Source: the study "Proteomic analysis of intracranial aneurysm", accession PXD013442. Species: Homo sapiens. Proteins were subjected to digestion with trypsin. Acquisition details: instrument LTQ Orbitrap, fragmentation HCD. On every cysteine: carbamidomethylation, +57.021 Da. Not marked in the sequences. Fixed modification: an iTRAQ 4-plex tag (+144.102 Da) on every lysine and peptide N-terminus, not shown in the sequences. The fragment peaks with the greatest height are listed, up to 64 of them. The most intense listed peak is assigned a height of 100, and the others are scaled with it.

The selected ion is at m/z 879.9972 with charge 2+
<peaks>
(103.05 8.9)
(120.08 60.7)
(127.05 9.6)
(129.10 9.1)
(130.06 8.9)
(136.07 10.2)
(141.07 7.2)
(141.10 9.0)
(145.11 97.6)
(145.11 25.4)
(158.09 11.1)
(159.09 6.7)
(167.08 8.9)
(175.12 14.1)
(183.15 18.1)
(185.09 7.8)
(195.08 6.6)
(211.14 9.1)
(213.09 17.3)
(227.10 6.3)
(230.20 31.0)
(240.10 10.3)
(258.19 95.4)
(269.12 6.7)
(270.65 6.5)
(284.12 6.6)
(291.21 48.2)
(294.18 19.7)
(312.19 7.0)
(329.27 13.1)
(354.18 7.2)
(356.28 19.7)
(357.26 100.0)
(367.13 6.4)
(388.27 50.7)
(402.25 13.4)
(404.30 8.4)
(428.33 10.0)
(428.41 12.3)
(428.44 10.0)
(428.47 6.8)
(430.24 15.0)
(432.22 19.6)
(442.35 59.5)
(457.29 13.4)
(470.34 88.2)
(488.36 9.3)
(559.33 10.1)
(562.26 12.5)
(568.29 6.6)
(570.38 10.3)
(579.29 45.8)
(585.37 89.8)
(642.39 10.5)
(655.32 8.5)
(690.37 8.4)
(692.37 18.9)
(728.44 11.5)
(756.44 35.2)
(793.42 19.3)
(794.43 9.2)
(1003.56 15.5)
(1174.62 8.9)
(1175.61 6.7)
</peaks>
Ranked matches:
1. LVIN[Deamidated]GNPITIFQER	very strong, 99%
PTMs: deamidation on N4 | Molecular formula: C77[13C]3H131N20[15N]O23 | Theoretical neutral mass: 1757.9798 Da | Share of listed intensity explained: 67% | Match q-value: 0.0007 | From protein: Glyceraldehyde-3-phosphate dehydrogenase (GAPDH, P04406) | Position in protein: 67-80 | Residues whose order the peaks leave open: P7-I8, Q12-E13
Fragment matches: b2+ at 357.26, tag ion at 145.11, b1+ at 258.19, b4+ at 585.37, b3+ at 470.34, imm(F) at 120.08, a3+ at 442.35, y4+ at 579.29, b6+ at 756.44, a1+ at 230.20, PIT-H2O internal at 294.18, y3+ at 432.22, y6+ at 793.42, y5+ at 692.37, PI-CO internal at 183.15, y8+ at 1003.56, y1+ at 175.12, a2+ at 329.27, y4-NH3+ at 562.26, a6+ at 728.44, y1-NH3+ at 158.09, b5+ at 642.39, PI internal at 211.14, y10+ at 1174.62, PIT internal at 312.19, GNP internal at 269.12